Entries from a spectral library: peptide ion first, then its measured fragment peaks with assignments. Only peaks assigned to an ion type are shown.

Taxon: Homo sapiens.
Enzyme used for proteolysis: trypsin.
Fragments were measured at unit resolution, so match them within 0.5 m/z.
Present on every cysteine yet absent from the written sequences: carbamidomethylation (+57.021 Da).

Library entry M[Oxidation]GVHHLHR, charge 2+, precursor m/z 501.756
175.07 / 12 [y1]
281.88 / 6 [y4(2+)]
304.29 / 7 [b3]
312.18 / 20 [y2]
350.45 / 23 [y5(2+)]
413.30 / 6 [a4]
425.38 / 34 [y3]
441.26 / 15 [b4]
493.06 / 100 [prec-H2O(2+)]
550.32 / 5 [a5]
562.37 / 42 [y4]
563.37 / 14 [y4 isotope]
578.35 / 11 [b5]
579.47 / 4 [b5 isotope]
691.35 / 15 [b6]
692.35 / 3 [b6 isotope]
699.56 / 42 [y5]
700.60 / 8 [y5 isotope]
828.47 / 28 [b7]
829.30 / 6 [b7 isotope]
Probability: 0.99

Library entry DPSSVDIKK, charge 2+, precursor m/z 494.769
369.28 / 1 [b4-H2O]
387.26 / 1 [b4]
428.37 / 9 [y8-H2O(2+)]
437.44 / 100 [y8(2+)]
601.42 / 4 [b6]
689.50 / 3 [y6]
690.47 / 1 [y6 isotope]
714.44 / 2 [b7]
715.39 / 1 [b7 isotope]
776.50 / 3 [y7]
777.45 / 2 [y7 isotope]
Probability: 0.99

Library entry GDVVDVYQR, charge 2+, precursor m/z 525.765
175.02 / 8 [y1]
244.05 / 6 [a3]
272.11 / 24 [b3]
343.21 / 6 [a4]
371.11 / 31 [b4]
439.93 / 15 [y7(2+)]
466.14 / 39 [y3]
516.45 / 74 [prec-H2O(2+)]
565.34 / 25 [y4]
585.22 / 22 [b6]
586.26 / 10 [b6 isotope]
680.35 / 100 [y5]
681.43 / 17 [y5 isotope]
748.37 / 6 [b7]
779.43 / 24 [y6]
780.56 / 9 [y6 isotope]
876.46 / 13 [b8]
877.39 / 6 [b8 isotope]
Probability: 0.99